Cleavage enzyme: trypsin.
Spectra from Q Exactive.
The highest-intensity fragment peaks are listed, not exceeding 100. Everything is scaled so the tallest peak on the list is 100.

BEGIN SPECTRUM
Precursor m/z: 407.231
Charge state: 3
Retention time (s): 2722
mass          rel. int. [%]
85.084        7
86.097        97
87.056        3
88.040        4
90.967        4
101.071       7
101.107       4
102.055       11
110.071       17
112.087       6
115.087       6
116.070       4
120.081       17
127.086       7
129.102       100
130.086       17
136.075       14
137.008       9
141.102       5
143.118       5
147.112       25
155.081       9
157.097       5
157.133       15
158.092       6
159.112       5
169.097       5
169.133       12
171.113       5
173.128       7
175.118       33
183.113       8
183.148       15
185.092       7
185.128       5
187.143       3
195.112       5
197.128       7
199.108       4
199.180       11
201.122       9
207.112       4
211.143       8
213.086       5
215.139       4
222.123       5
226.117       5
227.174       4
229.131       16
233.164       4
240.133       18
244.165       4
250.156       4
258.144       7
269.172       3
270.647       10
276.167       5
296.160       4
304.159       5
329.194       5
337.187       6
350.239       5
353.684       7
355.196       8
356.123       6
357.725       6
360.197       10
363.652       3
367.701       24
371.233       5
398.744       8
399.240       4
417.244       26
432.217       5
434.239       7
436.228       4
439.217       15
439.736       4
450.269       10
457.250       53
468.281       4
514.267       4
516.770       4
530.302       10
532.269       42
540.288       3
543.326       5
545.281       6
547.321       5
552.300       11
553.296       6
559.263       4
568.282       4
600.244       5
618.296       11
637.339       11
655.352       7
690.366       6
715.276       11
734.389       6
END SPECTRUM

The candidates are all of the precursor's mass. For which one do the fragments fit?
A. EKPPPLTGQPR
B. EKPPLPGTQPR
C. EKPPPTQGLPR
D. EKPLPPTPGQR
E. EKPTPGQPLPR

Answer D: EKPLPPTPGQR. Series b and y, matched ions: 5 for A, 4 for B, 3 for C, 8 for D and 4 for E.

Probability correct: 0.99
Fragment matches: 86.097 (imm(L/I)) | 457.250 (y4+) | 175.118 (y1+) | 367.701 (y7-H2O++) | 240.133 (b2-H2O+) | 229.131 (y4++) | 102.055 (a1+) | 637.339 (y6-H2O+) | 360.197 (y3+) | 450.269 (b4-H2O+) | 270.647 (y5-H2O++) | 355.196 (b3+) | 655.352 (y6+) | 258.144 (b2+) | 101.071 (imm(Q)) | 112.087 (imm(R-NH3)) | 337.187 (b3-H2O+) | 158.092 (y1-NH3+) | 734.389 (y7-H2O+) | 547.321 (b5-H2O+) | 169.097 (b3-H2O++) | 296.160 (internal PPT) | 101.107 (imm(K)) | 468.281 (b4+) | 540.288 (y5-H2O+)